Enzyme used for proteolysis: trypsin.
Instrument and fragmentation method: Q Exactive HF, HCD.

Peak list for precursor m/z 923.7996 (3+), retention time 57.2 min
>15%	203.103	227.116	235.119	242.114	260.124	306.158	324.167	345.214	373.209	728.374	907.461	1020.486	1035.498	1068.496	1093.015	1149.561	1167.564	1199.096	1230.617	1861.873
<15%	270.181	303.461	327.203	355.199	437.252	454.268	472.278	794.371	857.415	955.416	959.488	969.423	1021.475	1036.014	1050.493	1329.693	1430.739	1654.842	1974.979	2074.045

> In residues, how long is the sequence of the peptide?
The peptide is 27 residues long.

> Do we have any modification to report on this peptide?
Negative.

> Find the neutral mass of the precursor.
2768.377 Da [(m/z − 1.00728) × 3].

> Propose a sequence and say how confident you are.
* TTGIVLDSGDGVSHTVPIYEGYALPHA | 99%

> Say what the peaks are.
203.10 -> b2, 227.12 -> y2, 235.12 -> internal PH, 242.11 -> b3-H2O, 260.12 -> b3, 270.18 -> internal GIV, 306.16 -> y3-H2O, 324.17 -> y3, 345.21 -> a4, 355.20 -> b4-H2O, 373.21 -> b4, 437.25 -> y4, 454.27 -> b5-H2O, 472.28 -> b5, 728.37 -> y7, 857.42 -> y8, 1020.49 -> y9, 1035.50 -> y20^2+, 1093.02 -> y21^2+, 1149.56 -> y22^2+, 1199.10 -> y23^2+, 1230.62 -> y11, 1329.69 -> y12, 1430.74 -> y13, 1654.84 -> y15